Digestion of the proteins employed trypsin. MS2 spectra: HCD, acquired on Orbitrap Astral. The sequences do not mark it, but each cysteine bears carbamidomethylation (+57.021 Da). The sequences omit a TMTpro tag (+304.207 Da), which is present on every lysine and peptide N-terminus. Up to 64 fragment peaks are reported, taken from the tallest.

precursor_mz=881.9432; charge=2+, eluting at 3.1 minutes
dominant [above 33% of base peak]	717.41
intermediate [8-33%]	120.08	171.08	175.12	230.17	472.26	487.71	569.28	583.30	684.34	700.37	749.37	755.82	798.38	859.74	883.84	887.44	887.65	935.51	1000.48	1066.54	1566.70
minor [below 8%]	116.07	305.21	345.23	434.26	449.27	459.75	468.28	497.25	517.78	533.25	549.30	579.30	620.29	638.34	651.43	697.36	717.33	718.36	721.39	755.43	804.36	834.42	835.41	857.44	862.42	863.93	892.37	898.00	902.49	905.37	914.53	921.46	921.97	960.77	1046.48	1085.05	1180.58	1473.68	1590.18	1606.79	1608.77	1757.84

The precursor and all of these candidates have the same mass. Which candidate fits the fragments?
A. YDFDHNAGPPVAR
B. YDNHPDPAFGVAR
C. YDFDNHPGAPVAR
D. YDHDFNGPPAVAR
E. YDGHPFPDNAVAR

YDNHPDPAFGVAR, choice B. The b and y ions that match come to 6 for A, 9 for B, 6 for C, 5 for D and 5 for E.

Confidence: 0.99
Fragment matches: 175.12 y1 +R, 345.23 y3 +VA, 717.41 y7, 1066.54 y10 +HPD, 1180.58 y11 +N, 468.28 b1 +Y, 583.30 b2 +D, 834.42 b4 +NH, 1046.48 b6 +PD, 700.37 y7-NH3, 120.08 imm(F), 305.21 cleaved tag